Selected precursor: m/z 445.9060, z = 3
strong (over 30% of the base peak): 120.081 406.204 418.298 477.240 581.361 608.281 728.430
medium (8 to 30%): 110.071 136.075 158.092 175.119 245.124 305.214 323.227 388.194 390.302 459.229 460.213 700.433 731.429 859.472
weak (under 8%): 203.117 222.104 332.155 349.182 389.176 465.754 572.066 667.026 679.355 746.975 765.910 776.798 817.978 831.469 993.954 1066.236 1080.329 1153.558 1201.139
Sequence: (tmtpro)-IYFMAGSSR
Match confidence: confident
Mods: a TMTpro tag on the N-terminus; Molecular formula: C54[13C]7H95N13[15N]2O16S; Theoretical neutral mass: 1334.6977 Da; Mass error: -1.2 ppm; Explained intensity: 85%; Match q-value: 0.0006; Protein: Endoplasmin (HSP90B1, P14625); Residues: 538-546; Species: Homo sapiens; Residues the ladder does not order: none
Peak annotations: 120.081 = Imm-F, 136.075 = Imm-Y, 158.092 = y1-NH3, 175.119 = y1, 245.124 = y2-NH3, 305.214 = cleaved tag, 332.155 = y3-NH3, 349.182 = y3, 388.194 = y4-H2O, 389.176 = y4-NH3, 390.302 = a1, 406.204 = y4, 418.298 = b1, 459.229 = y5-H2O, 460.213 = y5-NH3, 477.240 = y5, 581.361 = b2, 608.281 = y6, 700.433 = a3, 728.430 = b3, 831.469 = a4, 859.472 = b4

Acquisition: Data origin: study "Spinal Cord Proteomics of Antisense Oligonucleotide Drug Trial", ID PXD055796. Organism: Homo sapiens. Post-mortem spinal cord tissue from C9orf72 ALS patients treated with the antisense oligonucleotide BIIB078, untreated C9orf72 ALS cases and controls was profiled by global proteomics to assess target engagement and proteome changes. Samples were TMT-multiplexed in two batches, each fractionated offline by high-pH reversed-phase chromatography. Sample details: run type: fraction series; material: spinal cord tissue; extract: high-pH reversed-phase peptide fraction; fraction: 24. enzyme=trypsin. Tandem mass spectra were obtained on Orbitrap Astral by means of HCD fragmentation.